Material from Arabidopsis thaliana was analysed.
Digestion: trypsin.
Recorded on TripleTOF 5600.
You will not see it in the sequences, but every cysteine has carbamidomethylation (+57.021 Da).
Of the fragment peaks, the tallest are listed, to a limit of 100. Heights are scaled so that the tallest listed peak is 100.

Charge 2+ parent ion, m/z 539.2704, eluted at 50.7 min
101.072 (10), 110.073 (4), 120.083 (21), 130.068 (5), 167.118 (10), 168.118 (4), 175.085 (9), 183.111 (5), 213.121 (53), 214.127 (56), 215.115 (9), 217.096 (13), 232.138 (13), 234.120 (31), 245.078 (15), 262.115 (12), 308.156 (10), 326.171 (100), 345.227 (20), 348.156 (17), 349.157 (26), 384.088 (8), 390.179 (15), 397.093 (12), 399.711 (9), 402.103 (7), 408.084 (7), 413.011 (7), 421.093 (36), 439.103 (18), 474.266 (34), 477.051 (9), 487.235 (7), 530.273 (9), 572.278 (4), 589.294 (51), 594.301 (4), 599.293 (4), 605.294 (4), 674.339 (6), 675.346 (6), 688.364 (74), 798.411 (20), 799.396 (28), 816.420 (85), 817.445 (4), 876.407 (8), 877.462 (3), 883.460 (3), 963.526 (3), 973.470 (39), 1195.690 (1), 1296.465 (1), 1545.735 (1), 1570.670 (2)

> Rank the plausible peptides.
NFQVDEIGR
Probability: 99%
Alternative assignments: -

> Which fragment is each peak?
y2+ (232.14), y3+ (345.23), y4+ (474.27), y5+ (589.29), y6+ (688.36), y7+ (816.42), b2+ (262.12), b3+ (390.18), y2-NH3+ (215.12), y5-NH3+ (572.28), y7-H2O+ (798.41), y7-NH3+ (799.40), y7-H2O++ (399.71), a2+ (234.12), prec-H2O++ (530.27), internal DE (245.08), imm Q (101.07), imm F (120.08)